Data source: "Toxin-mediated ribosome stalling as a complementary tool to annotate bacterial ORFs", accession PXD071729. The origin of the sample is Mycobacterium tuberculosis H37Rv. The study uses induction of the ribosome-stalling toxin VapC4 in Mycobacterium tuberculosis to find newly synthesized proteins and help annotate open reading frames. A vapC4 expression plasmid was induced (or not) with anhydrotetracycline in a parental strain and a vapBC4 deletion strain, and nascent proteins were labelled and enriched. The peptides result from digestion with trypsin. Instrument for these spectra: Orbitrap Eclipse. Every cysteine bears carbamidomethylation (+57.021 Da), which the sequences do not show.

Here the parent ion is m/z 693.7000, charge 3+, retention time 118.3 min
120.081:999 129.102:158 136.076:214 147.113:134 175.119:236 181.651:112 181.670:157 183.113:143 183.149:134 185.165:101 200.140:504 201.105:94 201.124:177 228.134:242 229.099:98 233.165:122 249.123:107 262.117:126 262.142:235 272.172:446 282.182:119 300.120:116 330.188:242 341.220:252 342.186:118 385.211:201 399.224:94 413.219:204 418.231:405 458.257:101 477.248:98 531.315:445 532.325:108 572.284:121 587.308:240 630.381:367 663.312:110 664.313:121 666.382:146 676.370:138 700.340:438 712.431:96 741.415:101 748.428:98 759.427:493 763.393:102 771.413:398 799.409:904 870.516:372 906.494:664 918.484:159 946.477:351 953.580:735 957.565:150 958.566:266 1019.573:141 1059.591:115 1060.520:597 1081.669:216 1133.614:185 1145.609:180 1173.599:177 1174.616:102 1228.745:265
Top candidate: SNVRDQVFNLFEVLGVDK
Conf.: very strong, 99%
Alternatives: none in contention
Mods: none
Precursor mass error: -0.7 ppm
Share of listed intensity explained: 59%
Bond coverage: 12 of 17
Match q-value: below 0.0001
Source protein: Broad-specificity linear acyl-CoA dehydrogenase FadE5 (fadE5, O53666)
Precursor neutral mass: 2078.078 Da
Fragment assignments: immonium F (120.081) | y1-H2O (129.102) | y1 (147.113) | int QV-CO (200.140) | y4-NH3^2 (201.105) | int QV (228.134) | int FN (262.117) | y2 (262.142) | int LGVD (385.211) | int EVLG (399.224) | y4 (418.231) | y5 (531.315) | b5 (572.284) | b10^2 (587.308) | y6 (630.381) | b6 (700.340) | y7-H2O (741.415) | y7 (759.427) | a7 (771.413) | b7 (799.409) | y8 (906.494) | a8 (918.484) | b8 (946.477) | y9 (1019.573) | b9 (1060.520) | y10 (1133.614) | a10 (1145.609) | b10 (1173.599)